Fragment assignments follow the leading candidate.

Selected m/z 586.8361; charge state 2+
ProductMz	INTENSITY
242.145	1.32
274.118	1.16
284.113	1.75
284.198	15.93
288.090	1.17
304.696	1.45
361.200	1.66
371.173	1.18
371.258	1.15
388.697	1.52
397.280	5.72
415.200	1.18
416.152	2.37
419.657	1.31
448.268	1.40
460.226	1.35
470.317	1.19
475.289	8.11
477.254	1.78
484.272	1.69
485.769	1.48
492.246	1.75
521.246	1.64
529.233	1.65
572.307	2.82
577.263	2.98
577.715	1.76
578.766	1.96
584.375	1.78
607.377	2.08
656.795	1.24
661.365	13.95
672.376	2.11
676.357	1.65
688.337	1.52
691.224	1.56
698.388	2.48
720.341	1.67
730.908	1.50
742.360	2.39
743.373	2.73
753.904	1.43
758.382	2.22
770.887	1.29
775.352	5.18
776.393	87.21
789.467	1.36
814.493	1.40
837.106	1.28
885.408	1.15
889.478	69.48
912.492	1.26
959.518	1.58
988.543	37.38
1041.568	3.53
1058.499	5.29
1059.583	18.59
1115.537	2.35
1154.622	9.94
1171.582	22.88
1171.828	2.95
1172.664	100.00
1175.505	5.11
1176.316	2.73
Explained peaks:
* 475.289 = y3+ +NK(+86.04)K
* 661.365 = y4+ +W
* 776.393 = y5+ +D
* 388.697 = y5++
* 889.478 = y6+ +L
* 988.543 = y7+ +V
* 1059.583 = y8+ +A
* 284.198 = b3+ +LAV
* 397.280 = b4+ +L
* 698.388 = b6+ +DW
* 758.382 = y5-H2O+
* 485.769 = y7-H2O++
* 1041.568 = y8-H2O+
* 1172.664 = precursor+
* 415.200 = LDW internal
Peptide: LAVLDWNK(+86.04)K (80%) or LAVLDWNKK(+86.04) (10%)
Neutral mass: 1171.658 Da

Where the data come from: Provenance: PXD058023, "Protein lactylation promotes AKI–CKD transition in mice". Sample origin: Mus musculus. Experimental condition: material: kidney. The protein sample was treated with trypsin for digestion. MS/MS acquired on timsTOF Pro. Fragments with a clear isotope pattern were recalculated as singly charged ions.